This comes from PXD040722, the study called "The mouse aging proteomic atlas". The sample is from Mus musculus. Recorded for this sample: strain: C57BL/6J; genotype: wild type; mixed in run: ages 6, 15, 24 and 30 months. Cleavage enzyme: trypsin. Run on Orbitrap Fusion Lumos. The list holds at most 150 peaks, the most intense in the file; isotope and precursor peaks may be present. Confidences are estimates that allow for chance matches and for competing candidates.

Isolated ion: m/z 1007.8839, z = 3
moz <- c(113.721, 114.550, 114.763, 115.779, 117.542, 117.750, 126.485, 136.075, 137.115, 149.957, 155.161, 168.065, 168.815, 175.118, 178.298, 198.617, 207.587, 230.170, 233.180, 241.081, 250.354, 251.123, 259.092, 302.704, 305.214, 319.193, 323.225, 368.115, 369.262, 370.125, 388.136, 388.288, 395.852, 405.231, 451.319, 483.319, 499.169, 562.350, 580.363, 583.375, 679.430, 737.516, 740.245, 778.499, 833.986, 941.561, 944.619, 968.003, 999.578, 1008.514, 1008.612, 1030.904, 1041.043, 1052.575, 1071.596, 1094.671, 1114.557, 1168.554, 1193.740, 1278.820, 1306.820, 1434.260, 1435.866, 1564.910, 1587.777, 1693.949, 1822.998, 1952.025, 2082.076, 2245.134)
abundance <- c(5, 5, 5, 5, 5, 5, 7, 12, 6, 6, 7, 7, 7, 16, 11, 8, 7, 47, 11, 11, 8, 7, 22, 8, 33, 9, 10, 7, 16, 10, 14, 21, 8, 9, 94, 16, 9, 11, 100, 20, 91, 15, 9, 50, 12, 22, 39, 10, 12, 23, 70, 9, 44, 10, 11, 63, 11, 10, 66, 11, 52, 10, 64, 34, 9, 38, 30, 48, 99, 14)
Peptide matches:
1) [TMTpro]-K[TMTpro]VEEVLEEEEEEYVVEK[TMTpro]	0.99
Bonds covered: 15 of 16 | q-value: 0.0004 | Species: Mus musculus | Measured neutral mass: 3020.630 Da
Identified fragments:
451.32	y(1)
580.36	y(2)
679.43	y(3)
778.50	y(4)
941.56	y(5)
737.52	b(1)
369.26	b(1)²⁺
483.32	b(3)²⁺
1094.67	b(4)
1193.74	b(5)
1306.82	b(6)
1435.87	b(7)
1564.91	b(8)
1693.95	b(9)
1823.00	b(10)
1952.03	b(11)
1041.04	b(12)²⁺
562.35	y(2)-H2O
968.00	b(11)-NH3²⁺
1278.82	a(6)
241.08	internal EE-H2O
259.09	internal EE
370.13	internal EEE-H2O
388.14	internal EEE
136.08	Y immonium
305.21	intact tag